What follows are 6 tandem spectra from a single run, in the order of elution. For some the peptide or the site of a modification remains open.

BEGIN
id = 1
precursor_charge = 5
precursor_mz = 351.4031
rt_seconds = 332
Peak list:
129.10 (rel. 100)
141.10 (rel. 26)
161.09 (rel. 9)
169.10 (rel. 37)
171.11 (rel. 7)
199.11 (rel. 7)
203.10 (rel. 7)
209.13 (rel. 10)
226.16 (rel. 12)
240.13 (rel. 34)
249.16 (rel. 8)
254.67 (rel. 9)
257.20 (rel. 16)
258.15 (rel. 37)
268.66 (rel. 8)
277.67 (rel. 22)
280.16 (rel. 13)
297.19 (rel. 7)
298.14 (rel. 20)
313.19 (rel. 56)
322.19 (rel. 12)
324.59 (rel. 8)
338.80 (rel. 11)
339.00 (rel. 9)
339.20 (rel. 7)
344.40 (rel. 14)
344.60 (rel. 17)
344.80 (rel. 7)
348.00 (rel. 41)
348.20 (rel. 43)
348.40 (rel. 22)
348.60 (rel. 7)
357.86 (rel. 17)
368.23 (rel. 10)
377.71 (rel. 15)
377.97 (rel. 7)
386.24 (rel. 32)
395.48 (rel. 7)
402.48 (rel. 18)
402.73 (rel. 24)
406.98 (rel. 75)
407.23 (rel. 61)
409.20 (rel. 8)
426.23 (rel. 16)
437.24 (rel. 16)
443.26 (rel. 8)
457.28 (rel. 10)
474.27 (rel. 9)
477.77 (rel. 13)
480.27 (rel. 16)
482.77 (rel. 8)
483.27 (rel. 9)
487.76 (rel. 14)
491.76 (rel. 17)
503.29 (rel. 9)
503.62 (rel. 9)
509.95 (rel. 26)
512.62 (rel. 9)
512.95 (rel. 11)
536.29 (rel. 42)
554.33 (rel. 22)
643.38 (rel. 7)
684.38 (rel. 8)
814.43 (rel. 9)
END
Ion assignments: {"y2": 161.09, "b2-NH3": 209.13, "b2": 226.16, "y3-H2O": 240.13, "y5-NH3^2": 249.16, "y3": 258.15, "b5-H2O^2": 268.66, "b5^2": 277.67, "b3-NH3": 280.16, "b3": 297.19, "internal PAE": 298.14, "y6-H2O^2": 313.19, "y6^2": 322.19, "parent-NH3^5": 348.00, "parent-NH3^5 iso1": 348.20, "parent-NH3^5 iso2": 348.40, "parent-NH3^5 iso3": 348.60, "y10^3": 357.86, "y4-H2O": 368.23, "y7-H2O^2": 377.71, "y4": 386.24, "b4-NH3": 409.20, "b4": 426.23, "y8^2": 437.24, "y12^3": 443.26, "internal AEKK": 457.28, "y9^2": 487.76, "y14^3": 509.95, "y10^2": 536.29, "b5": 554.33, "y6": 643.38, "b12^2": 684.38}
Possible identities:
  KPAEKKPTTEEKKPAA: near certain
Molecular formula: C77H133N21O25
Calculated mass: 1751.9781 Da
Source protein: Large ribosomal subunit protein uL4 (Rpl4, Q9D8E6)
Residues: 404-419

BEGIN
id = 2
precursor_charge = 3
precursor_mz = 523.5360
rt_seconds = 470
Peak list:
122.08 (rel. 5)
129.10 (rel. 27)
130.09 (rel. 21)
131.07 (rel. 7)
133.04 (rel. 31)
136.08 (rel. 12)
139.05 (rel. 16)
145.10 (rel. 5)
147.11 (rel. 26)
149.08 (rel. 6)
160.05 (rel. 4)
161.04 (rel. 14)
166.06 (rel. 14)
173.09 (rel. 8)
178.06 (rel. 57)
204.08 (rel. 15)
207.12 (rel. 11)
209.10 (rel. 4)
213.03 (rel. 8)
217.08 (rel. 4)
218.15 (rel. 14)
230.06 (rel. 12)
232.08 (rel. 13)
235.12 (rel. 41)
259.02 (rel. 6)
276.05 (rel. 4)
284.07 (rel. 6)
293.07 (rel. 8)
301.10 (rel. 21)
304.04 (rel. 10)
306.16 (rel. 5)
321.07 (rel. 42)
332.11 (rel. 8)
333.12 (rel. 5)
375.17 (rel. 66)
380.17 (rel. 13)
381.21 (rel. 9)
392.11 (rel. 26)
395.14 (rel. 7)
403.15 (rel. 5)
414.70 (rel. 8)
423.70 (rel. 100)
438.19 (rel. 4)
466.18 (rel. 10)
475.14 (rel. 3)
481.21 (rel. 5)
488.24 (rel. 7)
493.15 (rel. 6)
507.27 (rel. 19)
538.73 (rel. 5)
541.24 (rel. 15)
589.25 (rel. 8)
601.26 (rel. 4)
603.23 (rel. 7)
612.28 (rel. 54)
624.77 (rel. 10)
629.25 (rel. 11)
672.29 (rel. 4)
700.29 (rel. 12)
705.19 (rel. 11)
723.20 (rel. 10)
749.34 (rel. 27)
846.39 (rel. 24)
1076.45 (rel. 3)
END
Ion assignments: {"y1-H2O": 129.10, "y1-NH3": 130.09, "a1": 133.04, "y1": 147.11, "a2": 293.07, "b2": 321.07, "y10^2": 624.77}
Possible identities:
  C(cam)C(cam)RDQGEEEEEK: toss-up

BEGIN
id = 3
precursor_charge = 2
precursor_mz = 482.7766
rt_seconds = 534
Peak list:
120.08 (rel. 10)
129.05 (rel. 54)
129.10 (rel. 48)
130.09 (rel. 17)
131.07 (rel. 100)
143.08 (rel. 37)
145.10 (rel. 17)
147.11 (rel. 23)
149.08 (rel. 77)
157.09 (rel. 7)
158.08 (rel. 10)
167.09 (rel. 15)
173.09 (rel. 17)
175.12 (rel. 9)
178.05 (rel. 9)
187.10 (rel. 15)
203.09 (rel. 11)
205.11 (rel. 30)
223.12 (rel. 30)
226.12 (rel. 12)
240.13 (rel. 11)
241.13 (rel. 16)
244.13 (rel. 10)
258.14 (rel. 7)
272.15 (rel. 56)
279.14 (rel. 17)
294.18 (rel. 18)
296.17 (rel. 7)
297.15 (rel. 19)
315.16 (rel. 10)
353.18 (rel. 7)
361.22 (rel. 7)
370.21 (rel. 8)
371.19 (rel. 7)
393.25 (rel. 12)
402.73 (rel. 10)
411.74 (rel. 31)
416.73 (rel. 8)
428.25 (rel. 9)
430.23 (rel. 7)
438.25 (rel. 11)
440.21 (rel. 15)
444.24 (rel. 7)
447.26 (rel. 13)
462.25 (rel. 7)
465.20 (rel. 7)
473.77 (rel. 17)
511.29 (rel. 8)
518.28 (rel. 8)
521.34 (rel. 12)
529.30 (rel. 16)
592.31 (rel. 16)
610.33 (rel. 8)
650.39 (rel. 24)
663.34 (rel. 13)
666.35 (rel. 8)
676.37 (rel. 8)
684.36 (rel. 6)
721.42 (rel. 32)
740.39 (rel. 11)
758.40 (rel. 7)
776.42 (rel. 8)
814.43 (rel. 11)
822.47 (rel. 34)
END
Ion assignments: {"immonium F": 120.08, "y1-H2O": 129.10, "y1-NH3": 130.09, "y1": 147.11, "b2-H2O": 226.12, "b2": 244.13, "y3-H2O": 315.16, "y6^2": 361.22, "y4-NH3": 444.24, "parent-H2O^2": 473.77, "y6": 721.42}
Possible identities:
  KDIFKADK: toss-up

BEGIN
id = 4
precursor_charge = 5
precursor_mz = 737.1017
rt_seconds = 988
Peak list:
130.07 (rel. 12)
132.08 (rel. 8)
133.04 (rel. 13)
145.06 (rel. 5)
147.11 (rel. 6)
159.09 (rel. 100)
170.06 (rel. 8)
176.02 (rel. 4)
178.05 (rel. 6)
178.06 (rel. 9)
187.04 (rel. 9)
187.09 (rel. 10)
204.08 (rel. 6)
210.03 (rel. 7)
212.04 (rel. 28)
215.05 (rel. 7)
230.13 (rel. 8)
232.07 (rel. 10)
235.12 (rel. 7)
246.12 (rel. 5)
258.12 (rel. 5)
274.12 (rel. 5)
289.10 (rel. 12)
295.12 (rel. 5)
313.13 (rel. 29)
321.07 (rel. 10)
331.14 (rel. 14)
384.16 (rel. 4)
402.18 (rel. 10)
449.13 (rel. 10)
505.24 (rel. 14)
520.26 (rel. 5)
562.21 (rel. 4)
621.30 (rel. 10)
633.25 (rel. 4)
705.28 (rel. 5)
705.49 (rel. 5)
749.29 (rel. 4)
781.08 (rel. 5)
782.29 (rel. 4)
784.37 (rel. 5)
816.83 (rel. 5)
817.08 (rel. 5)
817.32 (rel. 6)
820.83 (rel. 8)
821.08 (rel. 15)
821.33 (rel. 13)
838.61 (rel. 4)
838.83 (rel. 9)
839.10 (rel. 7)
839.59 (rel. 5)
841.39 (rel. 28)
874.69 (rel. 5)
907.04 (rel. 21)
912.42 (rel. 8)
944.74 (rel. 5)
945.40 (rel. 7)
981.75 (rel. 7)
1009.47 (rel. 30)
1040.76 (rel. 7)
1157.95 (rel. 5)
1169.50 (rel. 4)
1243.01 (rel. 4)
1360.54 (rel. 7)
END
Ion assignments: {"immonium C(cam)": 133.04, "b2": 145.06, "y1": 147.11, "immonium W": 159.09, "internal AC(cam)-CO": 204.08, "internal WA-CO": 230.13, "internal AC(cam)": 232.07, "internal PH": 235.12, "internal SW-CO": 246.12, "internal WA": 258.12, "internal SW": 274.12, "internal C(cam)Q": 289.10, "b3-H2O": 313.13, "internal C(cam)C(cam)": 321.07, "b3": 331.14, "b4-H2O": 384.16, "b4": 402.18, "internal C(cam)C(cam)Q": 449.13, "y9^2": 505.24, "y4": 520.26, "b5": 562.21, "y5": 621.30, "y6": 784.37, "y7": 841.39, "y21^3": 874.69, "y22^3": 907.04, "y8": 912.42, "y23^3": 944.74, "y9": 1009.47, "y25^3": 1040.76, "y18^2": 1157.95, "y10": 1169.50, "y20^2": 1243.01}
Possible identities:
  GSWAC(cam)C(cam)QLPHAVC(cam)C(cam)EDRQHC(cam)C(cam)PAGYTC(cam)NVK: near certain
Molecular formula: C148H225N49O48S7
Calculated mass: 3680.4717 Da
Source protein: Progranulin (Grn, P28798)
Residues: 460-489

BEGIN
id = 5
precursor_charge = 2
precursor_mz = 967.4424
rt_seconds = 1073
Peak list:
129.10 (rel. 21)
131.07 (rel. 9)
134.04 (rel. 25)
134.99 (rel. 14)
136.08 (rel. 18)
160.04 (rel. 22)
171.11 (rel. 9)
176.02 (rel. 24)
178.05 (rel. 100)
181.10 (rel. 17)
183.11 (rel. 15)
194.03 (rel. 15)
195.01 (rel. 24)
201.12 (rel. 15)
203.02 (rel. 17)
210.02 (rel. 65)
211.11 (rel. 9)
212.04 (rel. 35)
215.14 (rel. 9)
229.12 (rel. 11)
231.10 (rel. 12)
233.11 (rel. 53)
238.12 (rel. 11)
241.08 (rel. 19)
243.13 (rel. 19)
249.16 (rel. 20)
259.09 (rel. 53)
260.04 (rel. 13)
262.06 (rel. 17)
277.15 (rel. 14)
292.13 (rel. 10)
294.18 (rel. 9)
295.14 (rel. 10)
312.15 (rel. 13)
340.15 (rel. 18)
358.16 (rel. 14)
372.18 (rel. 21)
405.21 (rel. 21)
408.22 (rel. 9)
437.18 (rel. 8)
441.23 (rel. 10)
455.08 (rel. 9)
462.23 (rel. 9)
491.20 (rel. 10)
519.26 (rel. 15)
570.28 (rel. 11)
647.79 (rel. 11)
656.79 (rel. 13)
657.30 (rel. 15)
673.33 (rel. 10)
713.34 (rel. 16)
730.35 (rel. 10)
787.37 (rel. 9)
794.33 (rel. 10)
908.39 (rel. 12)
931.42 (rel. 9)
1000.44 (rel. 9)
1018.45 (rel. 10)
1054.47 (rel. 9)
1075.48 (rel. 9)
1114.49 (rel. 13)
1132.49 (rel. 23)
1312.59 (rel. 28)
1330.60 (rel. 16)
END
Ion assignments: {"y1": 134.04, "immonium Y": 136.08, "y2": 233.11, "a2": 249.16, "b2": 277.15, "internal EEV-H2O": 340.15, "internal EEV": 358.16, "internal IEE": 372.18, "b3": 405.21, "internal PTIE": 441.23, "b4": 462.23, "y4": 491.20, "b5": 519.26, "internal PTIEE": 570.28, "b7": 673.33, "b8": 730.35, "b9": 787.37, "b11": 931.42, "b12-H2O": 1000.44, "b12": 1018.45, "b13": 1075.48, "b14-H2O": 1114.49, "b14": 1132.49, "b16-H2O": 1312.59, "b16": 1330.60}
Possible identities:
  LYQGGPGGGGSSGGPTIEEVD: near certain
Molecular formula: C81H124N22O33
Calculated mass: 1932.8701 Da
Source protein: Heat shock-related 70 kDa protein 2 (Hspa2, P17156)
Residues: 613-633

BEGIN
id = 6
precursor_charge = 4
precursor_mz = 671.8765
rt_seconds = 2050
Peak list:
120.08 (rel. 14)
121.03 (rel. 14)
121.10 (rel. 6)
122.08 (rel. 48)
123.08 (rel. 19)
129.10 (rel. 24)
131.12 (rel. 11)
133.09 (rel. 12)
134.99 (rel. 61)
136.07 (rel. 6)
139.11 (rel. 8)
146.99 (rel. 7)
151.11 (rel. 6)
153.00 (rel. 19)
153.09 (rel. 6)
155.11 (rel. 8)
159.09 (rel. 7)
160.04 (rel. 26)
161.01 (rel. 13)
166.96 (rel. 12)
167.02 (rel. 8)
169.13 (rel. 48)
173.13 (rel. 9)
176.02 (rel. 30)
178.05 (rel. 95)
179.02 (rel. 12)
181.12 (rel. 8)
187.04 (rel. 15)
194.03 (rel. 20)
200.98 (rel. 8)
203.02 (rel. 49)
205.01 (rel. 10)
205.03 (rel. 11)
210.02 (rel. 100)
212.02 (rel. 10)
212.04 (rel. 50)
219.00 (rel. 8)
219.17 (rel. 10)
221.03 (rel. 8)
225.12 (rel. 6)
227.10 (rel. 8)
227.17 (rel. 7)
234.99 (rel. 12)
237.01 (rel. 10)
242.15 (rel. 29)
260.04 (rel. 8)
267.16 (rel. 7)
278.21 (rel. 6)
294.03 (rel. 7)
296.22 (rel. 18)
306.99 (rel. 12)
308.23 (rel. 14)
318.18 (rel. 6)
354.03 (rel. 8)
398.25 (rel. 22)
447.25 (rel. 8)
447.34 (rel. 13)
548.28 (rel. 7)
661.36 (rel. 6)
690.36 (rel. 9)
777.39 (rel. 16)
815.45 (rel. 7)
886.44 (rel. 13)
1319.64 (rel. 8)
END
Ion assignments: {"immonium F": 120.08, "b2-NH3": 225.12, "b2": 242.15, "y4": 548.28, "y5": 661.36, "y15^2": 886.44, "y11": 1319.64}
Possible identities:
  LQLLGFLKPELLGSEFTHLEFPR: toss-up

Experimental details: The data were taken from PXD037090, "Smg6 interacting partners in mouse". The sample derives from Mus musculus. Sample details: material: testis lysate; treatment: control immunoprecipitation with rabbit IgG. The digest was prepared with trypsin. Peptides were fragmented with HCD and the spectra were recorded on LTQ Orbitrap Elite.